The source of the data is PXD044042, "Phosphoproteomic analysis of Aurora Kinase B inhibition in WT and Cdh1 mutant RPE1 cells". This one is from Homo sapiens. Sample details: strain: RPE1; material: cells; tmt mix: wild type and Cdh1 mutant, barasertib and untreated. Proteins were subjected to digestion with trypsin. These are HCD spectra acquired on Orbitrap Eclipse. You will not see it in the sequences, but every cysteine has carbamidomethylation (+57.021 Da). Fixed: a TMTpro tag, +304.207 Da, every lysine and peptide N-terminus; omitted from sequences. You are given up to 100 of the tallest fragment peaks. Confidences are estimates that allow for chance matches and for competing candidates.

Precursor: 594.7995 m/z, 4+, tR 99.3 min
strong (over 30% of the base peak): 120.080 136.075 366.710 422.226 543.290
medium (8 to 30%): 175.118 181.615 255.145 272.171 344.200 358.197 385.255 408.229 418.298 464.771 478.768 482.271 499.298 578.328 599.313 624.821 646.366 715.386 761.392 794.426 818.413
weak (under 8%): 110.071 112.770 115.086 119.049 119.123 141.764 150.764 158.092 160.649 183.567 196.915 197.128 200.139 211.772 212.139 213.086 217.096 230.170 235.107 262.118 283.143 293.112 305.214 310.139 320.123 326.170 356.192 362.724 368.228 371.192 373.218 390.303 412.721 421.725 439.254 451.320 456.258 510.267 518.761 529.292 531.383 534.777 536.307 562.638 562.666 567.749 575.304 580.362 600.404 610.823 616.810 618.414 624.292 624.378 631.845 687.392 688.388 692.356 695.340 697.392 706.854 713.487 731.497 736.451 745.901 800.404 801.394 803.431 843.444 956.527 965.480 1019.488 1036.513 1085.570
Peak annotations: 175.12 is y1, 272.17 is y2, 385.26 is y3, 499.30 is y4, 646.37 is y5, 761.39 is y6, 818.41 is y7, 965.48 is y8, 418.30 is b1, 578.33 is b2, 715.39 is b3, 358.20 is b3²⁺, 843.44 is b4, 422.23 is b4²⁺, 956.53 is b5, 478.77 is b5²⁺, 1085.57 is b6, 543.29 is b6²⁺, 624.82 is b7²⁺, 158.09 is y1-NH3, 255.15 is y2-NH3, 368.23 is y3-NH3, 482.27 is y4-NH3, 800.40 is y7-H2O, 801.39 is y7-NH3, 534.78 is b6-NH3²⁺, 390.30 is a1, 687.39 is a3, 262.12 is int(FN), 293.11 is int(EY), 320.12 is int(FGD), 371.19 is int(QIE), 110.07 is imm. H, 120.08 is imm. F, 136.08 is imm. Y, 305.21 is cleaved tag
Suggested sequence: ICHQIEYYFGDFNLPR (99%)
Modifications: only the fixed ones | Chemical formula: C104[13C]7H159N25[15N]2O29S | Mass error: -0.2 ppm | Intensity explained: 69% | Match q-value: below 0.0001 | From protein: Lupus La protein (SSB, P05455) | Precursor neutral mass: 2375.169 Da | Residues the ladder does not order: none